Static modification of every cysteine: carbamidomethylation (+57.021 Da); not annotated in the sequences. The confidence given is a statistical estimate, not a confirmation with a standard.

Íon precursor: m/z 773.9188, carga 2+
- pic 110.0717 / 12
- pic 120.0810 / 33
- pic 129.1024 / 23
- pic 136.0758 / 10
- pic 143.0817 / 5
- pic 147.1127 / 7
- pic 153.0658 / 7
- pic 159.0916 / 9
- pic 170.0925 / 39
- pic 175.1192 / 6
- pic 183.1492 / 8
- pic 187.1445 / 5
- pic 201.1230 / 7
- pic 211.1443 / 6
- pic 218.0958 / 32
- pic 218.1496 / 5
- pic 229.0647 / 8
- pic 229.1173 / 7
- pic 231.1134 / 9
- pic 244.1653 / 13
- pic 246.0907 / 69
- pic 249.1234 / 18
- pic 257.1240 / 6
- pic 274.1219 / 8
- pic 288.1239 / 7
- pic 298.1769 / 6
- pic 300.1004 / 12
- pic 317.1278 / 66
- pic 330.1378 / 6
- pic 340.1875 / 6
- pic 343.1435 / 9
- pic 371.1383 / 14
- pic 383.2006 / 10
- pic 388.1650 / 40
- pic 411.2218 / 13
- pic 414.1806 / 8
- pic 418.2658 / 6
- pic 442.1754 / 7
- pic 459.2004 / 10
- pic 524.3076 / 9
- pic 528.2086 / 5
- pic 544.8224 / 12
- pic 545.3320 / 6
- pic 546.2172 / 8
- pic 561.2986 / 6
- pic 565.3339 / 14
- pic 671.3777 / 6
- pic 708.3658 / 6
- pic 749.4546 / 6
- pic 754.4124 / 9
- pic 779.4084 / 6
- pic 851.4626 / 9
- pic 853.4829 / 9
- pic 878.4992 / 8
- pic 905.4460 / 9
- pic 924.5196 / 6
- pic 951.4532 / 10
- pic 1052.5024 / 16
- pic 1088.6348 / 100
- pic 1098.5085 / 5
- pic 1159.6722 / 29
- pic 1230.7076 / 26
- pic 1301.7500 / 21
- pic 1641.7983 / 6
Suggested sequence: NMAAAPLEAIFTVAK (confidence 99%)
Elemental formula: C70H115N17O20S
Matched intensity: 70%
Cleavages seen: 10 of 14
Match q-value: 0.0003
Observed mass: 1545.823 Da
Identified fragments: y1+ = 147.1127; y2+ = 218.1496; y4+ = 418.2658; y5+ = 565.3339; y7+ = 749.4546; y8+ = 878.4992; y10+ = 1088.6348; y10++ = 544.8224; y11+ = 1159.6722; y12+ = 1230.7076; y13+ = 1301.7500; b2+ = 246.0907; b3+ = 317.1278; b4+ = 388.1650; b5+ = 459.2004; y1-H2O+ = 129.1024; y2-NH3+ = 201.1230; b2-NH3+ = 229.0647; b3-NH3+ = 300.1004; b4-NH3+ = 371.1383; b5-NH3+ = 442.1754; a2+ = 218.0958; internal-AA = 143.0817; internal-PL-CO = 183.1492; internal-PL = 211.1443; internal-FT-H2O = 231.1134; internal-FT = 249.1234; internal-MAA = 274.1219; internal-PLE = 340.1875; internal-APLE = 411.2218; internal-PLEAI = 524.3076; internal-PLEAIF = 671.3777; imm. F = 120.0810

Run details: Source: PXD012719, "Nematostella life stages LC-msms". The sample analysed here came from Nematostella vectensis. Peptides were generated by digestion with trypsin. Instrument for these spectra: Q Exactive. Peaks come from MaxQuant's processed lists, in which most multiply charged fragments are given as 1+.